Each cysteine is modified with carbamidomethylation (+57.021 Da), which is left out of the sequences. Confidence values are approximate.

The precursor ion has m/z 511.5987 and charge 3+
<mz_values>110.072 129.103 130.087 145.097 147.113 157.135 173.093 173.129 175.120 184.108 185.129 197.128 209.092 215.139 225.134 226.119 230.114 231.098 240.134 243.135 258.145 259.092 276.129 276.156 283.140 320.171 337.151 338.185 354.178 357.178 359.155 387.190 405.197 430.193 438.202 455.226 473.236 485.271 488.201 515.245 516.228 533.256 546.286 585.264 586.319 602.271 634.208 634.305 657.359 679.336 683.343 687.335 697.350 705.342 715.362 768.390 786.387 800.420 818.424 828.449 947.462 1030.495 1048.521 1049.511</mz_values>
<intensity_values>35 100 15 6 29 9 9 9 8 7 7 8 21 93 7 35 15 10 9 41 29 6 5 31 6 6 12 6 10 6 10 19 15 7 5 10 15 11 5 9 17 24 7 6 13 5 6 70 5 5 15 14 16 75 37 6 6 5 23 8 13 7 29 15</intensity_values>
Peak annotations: 147.113 [y1 +K]; 276.156 [y2 +E]; 405.197 [y3 +E]; 533.256 [y4 +Q]; 634.305 [y5 +T]; 705.342 [y6 +A]; 818.424 [y7 +I]; 947.462 [y8 +E]; 1048.521 [y9 +T]; 243.135 [b2 +LE]; 357.178 [b3 +N]; 485.271 [b4 +K]; 586.319 [b5 +T]; 715.362 [b6 +E]; 828.449 [b7 +I]; 129.103 [y1-18]; 130.087 [y1-17]; 258.145 [y2-18]; 387.190 [y3-18]; 515.245 [y4-18]; 516.228 [y4-17]; 687.335 [y6-18]; 800.420 [y7-18]; 1030.495 [y9-18]; 697.350 [b6-18]; 215.139 [a2]; 145.097 [internal-AT-28]; 157.135 [internal-IA-28]; 173.093 [internal-AT]; 185.129 [internal-IA]; 230.114 [internal-TQ]; 231.098 [internal-TE]; 259.092 [internal-EE]; 359.155 [internal-TQE]; 430.193 [internal-ATQE]; 473.236 [internal-ENKT]; 488.201 [internal-TQEE]
Matches:
* LENKTEIATQEEK, probability 99%
Chemical formula: C64H109N17O26
Theoretical neutral mass: 1531.7730 Da
Explained intensity: 76%
Bonds covered: 11 of 12
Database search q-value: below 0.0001
Neutral mass: 1531.774 Da
Order taken from the database: L1-E2

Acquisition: The study's record names Leishmania tarentolae and Trypanosoma cruzi cruzi. Digestion: trypsin. Measurements were performed with Q Exactive as the instrument.